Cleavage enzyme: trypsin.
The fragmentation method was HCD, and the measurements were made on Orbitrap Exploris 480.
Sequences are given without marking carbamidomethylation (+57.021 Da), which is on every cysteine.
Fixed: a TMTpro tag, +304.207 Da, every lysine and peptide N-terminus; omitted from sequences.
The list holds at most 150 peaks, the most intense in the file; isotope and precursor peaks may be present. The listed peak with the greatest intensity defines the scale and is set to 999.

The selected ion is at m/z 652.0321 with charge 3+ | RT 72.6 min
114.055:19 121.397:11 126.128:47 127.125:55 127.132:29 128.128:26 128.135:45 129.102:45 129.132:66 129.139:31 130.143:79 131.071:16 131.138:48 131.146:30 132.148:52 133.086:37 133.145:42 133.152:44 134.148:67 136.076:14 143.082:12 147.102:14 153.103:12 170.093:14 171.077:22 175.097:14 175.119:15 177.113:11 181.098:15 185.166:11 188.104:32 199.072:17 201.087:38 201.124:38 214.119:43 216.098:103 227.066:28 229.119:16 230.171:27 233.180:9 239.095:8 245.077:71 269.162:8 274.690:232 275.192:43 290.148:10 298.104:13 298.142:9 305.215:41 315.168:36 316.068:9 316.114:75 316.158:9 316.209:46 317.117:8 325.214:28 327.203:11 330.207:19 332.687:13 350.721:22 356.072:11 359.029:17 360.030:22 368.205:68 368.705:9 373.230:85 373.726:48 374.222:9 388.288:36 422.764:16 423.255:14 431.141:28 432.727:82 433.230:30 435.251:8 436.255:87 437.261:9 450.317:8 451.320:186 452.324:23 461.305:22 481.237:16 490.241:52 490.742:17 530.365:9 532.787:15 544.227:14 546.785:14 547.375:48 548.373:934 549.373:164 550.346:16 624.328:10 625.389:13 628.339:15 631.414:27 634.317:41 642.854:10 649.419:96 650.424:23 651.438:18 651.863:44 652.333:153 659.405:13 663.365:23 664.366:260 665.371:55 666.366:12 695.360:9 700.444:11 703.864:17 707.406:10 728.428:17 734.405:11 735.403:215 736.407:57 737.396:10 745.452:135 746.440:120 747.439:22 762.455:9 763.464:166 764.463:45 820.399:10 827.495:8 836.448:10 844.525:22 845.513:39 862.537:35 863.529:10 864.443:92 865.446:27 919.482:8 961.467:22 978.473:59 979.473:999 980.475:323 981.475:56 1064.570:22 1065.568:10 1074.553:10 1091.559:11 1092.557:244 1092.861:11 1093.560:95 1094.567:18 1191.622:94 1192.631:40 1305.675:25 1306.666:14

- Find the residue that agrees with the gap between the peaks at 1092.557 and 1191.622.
  The residue matching the gap of 99.065 is valine (V), residue mass 99.068.

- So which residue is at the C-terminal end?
  Lysine, i.e. K.

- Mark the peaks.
  126.128 (reporter), 127.125 (reporter), 127.132 (reporter), 128.128 (reporter), 128.135 (reporter), 129.132 (reporter), 129.139 (reporter), 130.143 (reporter), 131.138 (reporter), 131.146 (reporter), 132.148 (reporter), 133.145 (reporter), 133.152 (reporter), 134.148 (reporter), 188.104 (internal-NT-CO), 201.087 (internal-AE), 201.124 (internal-LD-CO), 214.119 (internal-VN), 216.098 (internal-NT), 227.066 (internal-ED-H2O), 229.119 (internal-LD), 245.077 (internal-ED), 274.690 (y2^2), 275.192 (y2^2 isotope), 298.104 (internal-DAE-H2O), 305.215 (cleaved tag), 315.168 (internal-VNT), 316.114 (internal-DAE), 316.209 (y3-H2O^2), 317.117 (internal-DAE isotope), 325.214 (y3^2), 327.203 (internal-IVN), 373.230 (y4-H2O^2), 373.726 (y4-NH3^2), 374.222 (y4-NH3^2 isotope), 422.764 (y5-H2O^2), 423.255 (y5-NH3^2), 431.141 (internal-DAED), 436.255 (b1), 437.261 (b1 isotope), 451.320 (y1), 452.324 (y1 isotope), 530.365 (y2-H2O), 548.373 (y2), 549.373 (y2 isotope), 631.414 (y3-H2O), 649.419 (y3), 650.424 (y3 isotope), 651.438 (y3 2nd isotope), 664.366 (b3), 665.371 (b3 isotope), 666.366 (b3 2nd isotope), 707.406 (a4), 735.403 (b4), 736.407 (b4 isotope), 745.452 (y4-H2O), 746.440 (y4-NH3), 747.439 (y4-NH3 isotope), 763.464 (y4), 764.463 (y4 isotope), 836.448 (a5), 844.525 (y5-H2O), 845.513 (y5-NH3), 862.537 (y5), 863.529 (y5 isotope), 864.443 (b5), 865.446 (b5 isotope), 961.467 (b6-H2O), 979.473 (b6), 980.475 (b6 isotope), 981.475 (b6 2nd isotope), 1064.570 (a7), 1065.568 (a7 isotope), 1074.553 (b7-H2O), 1092.557 (b7), 1093.560 (b7 isotope), 1094.567 (b7 2nd isotope), 1191.622 (b8), 1192.631 (b8 isotope), 1305.675 (b9), 1306.666 (b9 isotope)

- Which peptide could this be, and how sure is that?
  MLDAEDIVNTPK [99%]